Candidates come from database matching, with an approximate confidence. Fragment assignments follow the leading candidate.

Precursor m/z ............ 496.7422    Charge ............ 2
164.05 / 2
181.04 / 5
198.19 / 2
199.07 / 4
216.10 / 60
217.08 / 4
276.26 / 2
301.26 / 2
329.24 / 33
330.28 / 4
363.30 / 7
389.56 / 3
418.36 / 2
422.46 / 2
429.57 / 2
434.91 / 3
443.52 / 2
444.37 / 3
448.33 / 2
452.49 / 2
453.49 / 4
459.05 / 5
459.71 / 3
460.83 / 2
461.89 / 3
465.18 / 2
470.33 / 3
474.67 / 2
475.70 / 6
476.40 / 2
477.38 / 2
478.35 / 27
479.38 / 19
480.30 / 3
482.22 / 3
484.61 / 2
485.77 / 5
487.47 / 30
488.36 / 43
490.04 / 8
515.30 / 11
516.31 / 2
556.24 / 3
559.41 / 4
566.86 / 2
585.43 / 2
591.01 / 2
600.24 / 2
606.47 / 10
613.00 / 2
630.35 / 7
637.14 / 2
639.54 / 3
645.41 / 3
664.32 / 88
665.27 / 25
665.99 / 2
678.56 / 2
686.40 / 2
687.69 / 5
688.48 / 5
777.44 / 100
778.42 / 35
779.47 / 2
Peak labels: 276.26 (y2) | 363.30 (y3) | 478.35 (y4) | 664.32 (y5) | 777.44 (y6) | 216.10 (b2) | 329.24 (b3) | 515.30 (b4) | 630.35 (b5) | 199.07 (b2-NH3) | 487.47 (precursor-H2O^2) | 516.31 (b4+i) | 665.27 (y5+i) | 778.42 (y6+i)
Candidate sequences:
1) SQIWDSTR (99%)
Mods: none; Monoisotopic mass: 991.4723 Da; Error: -2.5 ppm; Intensity explained: 68%; Backbone bonds with an ion: 5 of 7; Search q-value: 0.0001; Order not fixed by the main ion series: S1-Q2, T7-R8

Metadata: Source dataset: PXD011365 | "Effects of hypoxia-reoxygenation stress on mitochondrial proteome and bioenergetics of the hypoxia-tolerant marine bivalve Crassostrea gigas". Sampled organism(s): Magallana gigas. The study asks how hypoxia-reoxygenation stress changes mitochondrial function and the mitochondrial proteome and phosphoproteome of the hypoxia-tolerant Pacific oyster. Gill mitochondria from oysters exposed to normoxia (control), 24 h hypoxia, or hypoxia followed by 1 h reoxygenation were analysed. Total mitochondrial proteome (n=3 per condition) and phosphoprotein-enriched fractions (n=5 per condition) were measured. Sample details: material: gill mitochondria; extract: phosphoprotein-enriched mitochondrial proteins. Proteins were cut into peptides with trypsin. Fragment masses are of low resolution, good to about 0.5 m/z.